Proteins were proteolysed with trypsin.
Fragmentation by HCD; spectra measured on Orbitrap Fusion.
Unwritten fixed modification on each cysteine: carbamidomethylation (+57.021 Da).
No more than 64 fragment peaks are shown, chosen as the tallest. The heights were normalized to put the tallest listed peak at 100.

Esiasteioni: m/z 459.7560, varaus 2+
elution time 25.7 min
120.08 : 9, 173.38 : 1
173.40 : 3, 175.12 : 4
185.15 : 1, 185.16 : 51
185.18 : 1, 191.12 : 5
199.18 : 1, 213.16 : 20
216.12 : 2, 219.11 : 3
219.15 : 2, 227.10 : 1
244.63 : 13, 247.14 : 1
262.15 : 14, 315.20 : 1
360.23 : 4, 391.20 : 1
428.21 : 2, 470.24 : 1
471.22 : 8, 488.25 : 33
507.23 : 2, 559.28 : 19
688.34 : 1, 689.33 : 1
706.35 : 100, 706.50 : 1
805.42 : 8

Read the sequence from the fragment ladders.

The precursor has m/z 459.7560 and charge 2+, which gives a neutral mass of 917.497 Da.

Starting from water plus a proton (19.018), the y series reads from the C-terminus:
y1 175.12: +156.10 = R
y2 262.15: +87.03 = S
y3 391.20: +129.05 = E
y4 488.25: +97.05 = P
y5 559.28: +71.03 = A
y6 706.35: +147.07 = F
y7 805.42: +99.07 = V
Beyond the last y ion, up to the whole peptide (MH+): 113.08 = L/I

b-ion series, N-terminus onward, starting at 1.007 (a proton):
b2 213.16: +212.15 = a gap that may be L/I + V (this step gives no order)
b3 360.23: +147.07 = F

Peptide: LVFAPESR | calculated mass: 917.497 Da. Telling L from I takes more than these masses.

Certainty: very strong
Fragment ions: {"175.12": "y1", "262.15": "y2", "391.20": "y3", "488.25": "y4", "244.63": "y4^2+", "559.28": "y5", "706.35": "y6", "805.42": "y7", "213.16": "b2", "360.23": "b3", "470.24": "y4-H2O", "471.22": "y4-NH3", "688.34": "y6-H2O", "689.33": "y6-NH3", "185.16": "a2", "191.12": "int FA-CO", "219.11": "int FA", "219.15": "int VF-CO", "227.10": "int PE", "247.14": "int VF", "120.08": "imm(F)"}